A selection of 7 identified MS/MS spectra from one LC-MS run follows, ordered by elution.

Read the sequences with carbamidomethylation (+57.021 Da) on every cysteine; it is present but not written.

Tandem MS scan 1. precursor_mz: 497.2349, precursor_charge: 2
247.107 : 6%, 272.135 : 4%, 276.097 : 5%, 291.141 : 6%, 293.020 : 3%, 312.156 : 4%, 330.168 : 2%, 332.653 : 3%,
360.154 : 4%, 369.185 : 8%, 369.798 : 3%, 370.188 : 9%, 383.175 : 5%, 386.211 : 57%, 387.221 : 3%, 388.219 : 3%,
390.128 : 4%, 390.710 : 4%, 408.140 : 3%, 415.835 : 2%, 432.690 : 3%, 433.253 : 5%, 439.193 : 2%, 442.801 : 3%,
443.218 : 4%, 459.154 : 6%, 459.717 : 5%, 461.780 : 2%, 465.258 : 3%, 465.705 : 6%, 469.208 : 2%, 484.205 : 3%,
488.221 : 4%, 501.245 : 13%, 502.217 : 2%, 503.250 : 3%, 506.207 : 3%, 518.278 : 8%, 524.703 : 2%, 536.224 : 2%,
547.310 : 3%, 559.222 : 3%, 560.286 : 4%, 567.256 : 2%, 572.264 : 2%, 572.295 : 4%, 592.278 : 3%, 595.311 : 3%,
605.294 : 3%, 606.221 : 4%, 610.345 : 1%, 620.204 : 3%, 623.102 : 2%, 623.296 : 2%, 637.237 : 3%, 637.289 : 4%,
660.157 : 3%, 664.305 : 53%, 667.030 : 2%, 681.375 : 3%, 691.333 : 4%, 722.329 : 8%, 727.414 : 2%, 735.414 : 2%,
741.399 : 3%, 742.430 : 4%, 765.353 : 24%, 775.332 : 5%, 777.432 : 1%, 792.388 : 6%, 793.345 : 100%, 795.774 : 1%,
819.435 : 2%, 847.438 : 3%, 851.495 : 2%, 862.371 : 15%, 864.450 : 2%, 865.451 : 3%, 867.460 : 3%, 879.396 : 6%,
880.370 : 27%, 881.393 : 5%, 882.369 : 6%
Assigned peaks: y2-NH3 (272.135), b3-H2O (312.156), b3 (330.168), y5 2+ (332.653), y3-NH3 (369.185), y3 (386.211), EYD-H2O internal (390.128), EYD internal (408.140), p-H2O 2+ (488.221), y4 (501.245), y5 (664.305), y6-H2O (775.332), y6 (793.345)
Potential peptides: {"SIEYDPNR": "secure, 98%"}
PTMs: none
Molecular formula: C42H64N12O16
Backbone bonds with an ion: 4 of 7
Protein: Large ribosomal subunit protein uL2 (rplB, A5FMZ7)
Neutral mass: 992.455 Da
Order taken from the database: S1-I2, P6-R8

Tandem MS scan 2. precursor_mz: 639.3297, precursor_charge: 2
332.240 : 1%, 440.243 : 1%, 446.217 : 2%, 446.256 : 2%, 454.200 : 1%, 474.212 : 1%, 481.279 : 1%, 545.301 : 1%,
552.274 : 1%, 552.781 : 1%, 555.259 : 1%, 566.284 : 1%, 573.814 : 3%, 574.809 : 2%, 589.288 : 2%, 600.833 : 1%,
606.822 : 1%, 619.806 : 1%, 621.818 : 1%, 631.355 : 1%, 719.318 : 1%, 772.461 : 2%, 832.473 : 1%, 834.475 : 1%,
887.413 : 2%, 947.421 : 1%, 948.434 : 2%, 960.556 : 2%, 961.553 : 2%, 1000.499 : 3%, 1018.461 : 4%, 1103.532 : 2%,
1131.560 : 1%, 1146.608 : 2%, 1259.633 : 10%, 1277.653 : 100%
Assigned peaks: y4 (446.256), b9 2+ (474.212), y10 2+ (545.301), b11 2+ (566.284), y11 2+ (573.814), b7 (719.318), y7 (772.461), b9 (947.421), y9 (960.556), y9 isotope (961.553), b10 (1018.461), b11 (1131.560), y11 (1146.608), p (1277.653)
Potential peptides: {"MGETSGRLDAIK": "probable, 90%"}
PTMs: none
Molecular formula: C52H92N16O19S
Backbone bonds with an ion: 9 of 11
Neutral mass: 1276.645 Da
Order taken from the database: T4-S5, G6-R7

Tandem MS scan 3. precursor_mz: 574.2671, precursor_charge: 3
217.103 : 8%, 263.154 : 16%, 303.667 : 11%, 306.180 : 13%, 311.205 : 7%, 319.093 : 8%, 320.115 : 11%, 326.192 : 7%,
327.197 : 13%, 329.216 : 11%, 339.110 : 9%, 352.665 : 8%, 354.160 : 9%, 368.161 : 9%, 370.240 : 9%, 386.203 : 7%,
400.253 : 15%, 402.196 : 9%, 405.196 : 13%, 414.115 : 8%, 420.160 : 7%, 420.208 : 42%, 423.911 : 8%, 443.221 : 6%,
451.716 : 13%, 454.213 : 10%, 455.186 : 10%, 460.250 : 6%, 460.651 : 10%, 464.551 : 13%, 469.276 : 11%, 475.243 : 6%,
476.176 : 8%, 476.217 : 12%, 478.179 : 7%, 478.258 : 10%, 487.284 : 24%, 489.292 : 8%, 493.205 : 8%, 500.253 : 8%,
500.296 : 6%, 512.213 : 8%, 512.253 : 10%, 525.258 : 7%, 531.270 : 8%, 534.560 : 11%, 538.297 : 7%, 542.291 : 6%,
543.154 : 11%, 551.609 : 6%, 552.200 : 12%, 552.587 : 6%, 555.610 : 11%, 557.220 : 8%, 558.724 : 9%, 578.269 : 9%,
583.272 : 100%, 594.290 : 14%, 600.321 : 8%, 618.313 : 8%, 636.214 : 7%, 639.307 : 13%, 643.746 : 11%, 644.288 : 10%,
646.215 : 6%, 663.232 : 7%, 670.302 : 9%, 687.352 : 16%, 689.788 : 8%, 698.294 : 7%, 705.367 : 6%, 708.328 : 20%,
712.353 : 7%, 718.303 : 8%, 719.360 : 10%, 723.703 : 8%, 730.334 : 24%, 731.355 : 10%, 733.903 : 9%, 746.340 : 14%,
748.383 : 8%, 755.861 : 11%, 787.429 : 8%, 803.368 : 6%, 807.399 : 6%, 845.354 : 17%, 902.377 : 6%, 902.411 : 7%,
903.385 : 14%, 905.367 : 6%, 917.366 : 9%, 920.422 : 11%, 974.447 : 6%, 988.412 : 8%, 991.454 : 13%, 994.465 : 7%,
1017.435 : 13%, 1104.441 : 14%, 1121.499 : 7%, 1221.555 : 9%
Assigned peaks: b3-H2O (311.205), b3 (329.216), FYG internal (368.161), b4 (400.253), y4-H2O (402.196), y4 (420.208), b5-H2O (469.276), b5 (487.284), y5 (583.272), b6-H2O (600.321), b6 (618.313), b7-H2O (687.352), b7 (705.367), y6 (730.334), y7 (845.354), y8 (902.377), b10 (991.454), b11-NH3 (1121.499)
Potential peptides: {"TKVASMSNGDFYGSEK": "secure, 99%"}
PTMs: none
Molecular formula: C73H113N19O27S
Backbone bonds with an ion: 10 of 15
Neutral mass: 1719.779 Da
Order taken from the database: T1-V3, G13-K16

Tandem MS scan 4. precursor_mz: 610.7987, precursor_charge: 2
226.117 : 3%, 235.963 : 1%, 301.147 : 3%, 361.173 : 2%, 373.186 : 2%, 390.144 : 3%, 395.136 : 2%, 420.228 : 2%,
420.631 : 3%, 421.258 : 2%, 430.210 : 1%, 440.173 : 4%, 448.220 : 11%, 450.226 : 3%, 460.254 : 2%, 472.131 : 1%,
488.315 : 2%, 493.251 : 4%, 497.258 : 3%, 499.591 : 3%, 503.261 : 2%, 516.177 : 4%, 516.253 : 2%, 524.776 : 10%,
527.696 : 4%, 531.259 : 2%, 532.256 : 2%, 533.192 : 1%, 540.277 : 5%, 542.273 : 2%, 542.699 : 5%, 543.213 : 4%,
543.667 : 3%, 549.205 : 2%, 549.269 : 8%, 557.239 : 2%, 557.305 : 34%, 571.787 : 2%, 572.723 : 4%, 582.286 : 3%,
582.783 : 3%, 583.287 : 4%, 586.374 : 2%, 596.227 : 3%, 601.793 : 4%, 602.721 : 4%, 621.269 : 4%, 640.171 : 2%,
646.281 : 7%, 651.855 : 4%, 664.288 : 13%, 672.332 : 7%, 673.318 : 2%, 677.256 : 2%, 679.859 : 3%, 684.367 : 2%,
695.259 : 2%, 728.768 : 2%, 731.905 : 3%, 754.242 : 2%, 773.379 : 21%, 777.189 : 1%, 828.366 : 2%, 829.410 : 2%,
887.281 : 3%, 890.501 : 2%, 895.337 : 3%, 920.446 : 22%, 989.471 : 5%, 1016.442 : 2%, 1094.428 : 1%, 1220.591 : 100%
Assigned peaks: b3 (301.147), b4-H2O (430.210), b4 (448.220), y4 (460.254), y9-NH3 2+ (516.253), y9 2+ (524.776), b5-H2O (531.259), y5-NH3 (540.277), b5 (549.269), y5 (557.305), y10 2+ (582.286), y10 2+ isotope (582.783), y10 2+ 2nd isotope (583.287), p-H2O 2+ (601.793), b6-H2O (646.281), b6 (664.288), y6 (672.332), y7 (773.379), y8 (920.446), b9 (989.471), p (1220.591)
Potential peptides: {"GDKFTDPIDGR": "secure, 99%"}
PTMs: none
Molecular formula: C52H81N15O19
Backbone bonds with an ion: 8 of 10
Neutral mass: 1219.583 Da
Order taken from the database: I8-D9, G10-R11

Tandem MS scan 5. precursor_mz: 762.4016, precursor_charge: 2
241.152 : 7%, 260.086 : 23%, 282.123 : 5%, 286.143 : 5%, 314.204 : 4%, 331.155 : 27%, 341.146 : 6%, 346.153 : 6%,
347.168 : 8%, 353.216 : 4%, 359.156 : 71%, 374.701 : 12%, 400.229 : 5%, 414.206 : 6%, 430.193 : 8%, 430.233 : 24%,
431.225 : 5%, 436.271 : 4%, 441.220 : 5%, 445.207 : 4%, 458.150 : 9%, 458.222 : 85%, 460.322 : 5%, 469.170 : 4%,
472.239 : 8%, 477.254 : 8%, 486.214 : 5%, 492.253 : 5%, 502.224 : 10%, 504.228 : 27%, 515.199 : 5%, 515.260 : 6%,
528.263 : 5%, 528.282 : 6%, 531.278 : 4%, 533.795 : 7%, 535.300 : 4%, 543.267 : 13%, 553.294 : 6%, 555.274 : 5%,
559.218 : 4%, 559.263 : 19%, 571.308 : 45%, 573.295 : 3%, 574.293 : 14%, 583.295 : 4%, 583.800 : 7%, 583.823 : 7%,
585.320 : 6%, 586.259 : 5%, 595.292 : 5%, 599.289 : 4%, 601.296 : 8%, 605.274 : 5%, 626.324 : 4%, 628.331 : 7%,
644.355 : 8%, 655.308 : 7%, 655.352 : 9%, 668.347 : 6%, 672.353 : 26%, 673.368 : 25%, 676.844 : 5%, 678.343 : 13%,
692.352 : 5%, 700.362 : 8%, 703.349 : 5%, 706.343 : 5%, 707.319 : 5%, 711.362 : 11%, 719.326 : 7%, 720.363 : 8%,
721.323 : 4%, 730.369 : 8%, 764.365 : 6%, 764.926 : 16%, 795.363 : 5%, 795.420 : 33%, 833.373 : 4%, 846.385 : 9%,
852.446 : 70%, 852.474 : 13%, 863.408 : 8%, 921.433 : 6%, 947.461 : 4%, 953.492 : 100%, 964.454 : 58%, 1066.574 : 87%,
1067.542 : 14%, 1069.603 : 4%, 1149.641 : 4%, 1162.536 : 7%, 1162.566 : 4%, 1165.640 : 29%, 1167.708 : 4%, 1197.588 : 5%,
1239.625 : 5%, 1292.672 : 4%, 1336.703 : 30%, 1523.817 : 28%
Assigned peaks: b3 (260.086), VIT internal (314.204), b4-H2O (341.146), b4 (359.156), b5 (458.222), y9 2+ (477.254), y10 2+ (533.795), y5 (535.300), b6-H2O (553.294), b6 (571.308), a7 (644.355), b7 (672.353), b8-H2O (711.362), y7 (795.420), y8 (852.446), y9 (953.492), y10 (1066.574), y11 (1165.640)
Potential peptides: {"SGDVVITGPYTTVSK": "secure, 99%"}
PTMs: none
Molecular formula: C67H110N16O24
Backbone bonds with an ion: 7 of 14
Protein: HlyD family secretion protein (SAMN05444388_101241, A0A1M6RF54)
Neutral mass: 1522.789 Da
Order taken from the database: S1-D3, P9-Y10, T11-K15

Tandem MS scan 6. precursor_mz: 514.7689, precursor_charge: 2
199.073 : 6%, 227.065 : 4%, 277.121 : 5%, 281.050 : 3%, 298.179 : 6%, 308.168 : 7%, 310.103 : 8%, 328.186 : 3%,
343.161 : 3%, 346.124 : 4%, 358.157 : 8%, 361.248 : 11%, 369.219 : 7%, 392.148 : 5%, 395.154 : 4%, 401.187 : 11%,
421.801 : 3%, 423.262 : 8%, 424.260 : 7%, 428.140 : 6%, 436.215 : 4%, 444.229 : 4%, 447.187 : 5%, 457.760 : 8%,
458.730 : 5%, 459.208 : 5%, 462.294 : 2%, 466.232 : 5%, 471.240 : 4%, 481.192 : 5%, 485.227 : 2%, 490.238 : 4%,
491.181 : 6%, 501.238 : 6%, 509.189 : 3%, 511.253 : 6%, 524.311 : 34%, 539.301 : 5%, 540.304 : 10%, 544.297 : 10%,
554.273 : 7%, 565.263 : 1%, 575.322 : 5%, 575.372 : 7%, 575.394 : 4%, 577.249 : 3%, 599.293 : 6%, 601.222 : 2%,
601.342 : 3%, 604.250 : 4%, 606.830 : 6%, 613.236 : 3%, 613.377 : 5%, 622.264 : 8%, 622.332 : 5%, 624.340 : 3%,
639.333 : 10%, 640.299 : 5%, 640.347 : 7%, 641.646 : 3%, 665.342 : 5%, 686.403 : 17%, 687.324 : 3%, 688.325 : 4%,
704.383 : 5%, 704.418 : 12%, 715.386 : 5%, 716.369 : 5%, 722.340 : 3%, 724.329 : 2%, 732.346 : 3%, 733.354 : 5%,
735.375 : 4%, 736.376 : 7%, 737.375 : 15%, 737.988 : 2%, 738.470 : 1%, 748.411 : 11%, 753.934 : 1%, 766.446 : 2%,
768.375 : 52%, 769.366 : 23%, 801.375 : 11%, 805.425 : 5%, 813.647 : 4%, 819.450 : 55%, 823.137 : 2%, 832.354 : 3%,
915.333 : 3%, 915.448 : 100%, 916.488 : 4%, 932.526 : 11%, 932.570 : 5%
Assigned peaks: EDT internal (346.124), FED internal (392.148), y3 (423.262), EDTY internal (509.189), y4 (524.311), y5 (639.333), y6 (768.375), y7 (915.448)
Potential peptides: {"LFEDTYLK": "probable, 95%"}
PTMs: none
Molecular formula: C49H73N9O15
Backbone bonds with an ion: 5 of 7
Protein: Putative cysteine ligase BshC (bshC, A5F9Z4)
Neutral mass: 1027.523 Da
Order taken from the database: Y6-K8

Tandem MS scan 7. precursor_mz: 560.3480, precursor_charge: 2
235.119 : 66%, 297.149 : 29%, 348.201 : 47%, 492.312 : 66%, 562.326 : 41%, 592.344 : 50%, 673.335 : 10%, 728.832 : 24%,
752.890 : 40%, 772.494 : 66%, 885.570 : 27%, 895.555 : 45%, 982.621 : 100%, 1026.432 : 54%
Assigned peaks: b2 (235.119), b3 (348.201), y7 (772.494), y8 (885.570), y9 (982.621)
Potential peptides: {"HPIVNLSVLK": "probable, 90%"}
PTMs: none
Molecular formula: C52H90N14O13
Backbone bonds with an ion: 3 of 9
Neutral mass: 1118.681 Da
Order taken from the database: V4-K10

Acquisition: Sample organism: Flavobacterium johnsoniae. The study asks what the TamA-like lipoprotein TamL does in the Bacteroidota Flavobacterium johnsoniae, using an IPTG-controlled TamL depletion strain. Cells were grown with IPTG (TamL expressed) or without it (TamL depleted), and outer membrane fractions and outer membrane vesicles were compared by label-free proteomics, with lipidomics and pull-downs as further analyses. Sample details: medium: CYE medium. The peptides come from proteins digested with trypsin. Analysis was carried out on timsTOF Pro.